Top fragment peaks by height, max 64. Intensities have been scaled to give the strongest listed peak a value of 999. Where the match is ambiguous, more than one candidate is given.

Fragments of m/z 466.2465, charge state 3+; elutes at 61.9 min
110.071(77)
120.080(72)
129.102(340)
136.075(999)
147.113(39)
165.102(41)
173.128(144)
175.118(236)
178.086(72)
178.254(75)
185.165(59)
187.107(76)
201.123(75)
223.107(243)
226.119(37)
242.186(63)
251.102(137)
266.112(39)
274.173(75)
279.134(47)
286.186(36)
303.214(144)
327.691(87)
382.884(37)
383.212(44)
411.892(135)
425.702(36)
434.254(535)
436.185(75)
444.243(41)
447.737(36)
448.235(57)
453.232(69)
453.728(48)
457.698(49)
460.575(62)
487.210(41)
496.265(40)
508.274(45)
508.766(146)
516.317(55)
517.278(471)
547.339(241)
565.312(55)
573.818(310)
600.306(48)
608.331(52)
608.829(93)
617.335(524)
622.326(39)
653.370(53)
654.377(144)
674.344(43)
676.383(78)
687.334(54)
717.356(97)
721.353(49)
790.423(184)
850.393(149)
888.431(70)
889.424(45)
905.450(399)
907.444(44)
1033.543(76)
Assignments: 175.118 (y1 +R), 303.214 (y2 +K), 434.254 (y3 +M), 547.339 (y4 +I), 274.173 (y4^2), 676.383 (y5 +E), 790.423 (y6 +N), 905.450 (y7 +D), 453.232 (y7^2), 1033.543 (y8 +K), 517.278 (y8^2), 573.818 (y9^2 +L), 382.884 (y9^3), 617.335 (y10^2 +S), 411.892 (y10^3), 251.102 (b2 +YS), 721.353 (b6), 850.393 (b7 +E), 425.702 (b7^2), 286.186 (y2-17), 888.431 (y7-17), 508.274 (y8-18^2), 508.766 (y8-17^2), 565.312 (y9-17^2), 608.331 (y10-18^2), 223.107 (a2), 460.575 (precursor-17^3), 173.128 (internal SL-28), 201.123 (internal SL), 242.186 (internal LK), 444.243 (internal SLKD), 136.075 (imm Y)
Interpretation: YSLKDNEIMKR
Conf.: 99%
PTMs: none
Molecular formula: C60H101N17O19S
Theoretical neutral mass: 1395.7180 Da
Matched intensity: 73%
Cleavages seen: 10 of 10
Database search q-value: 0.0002
Order not fixed by the main ion series: none

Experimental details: Sample details: organism: Saccharomyces cerevisiae. The proteins had been digested by trypsin. Fragmentation by HCD.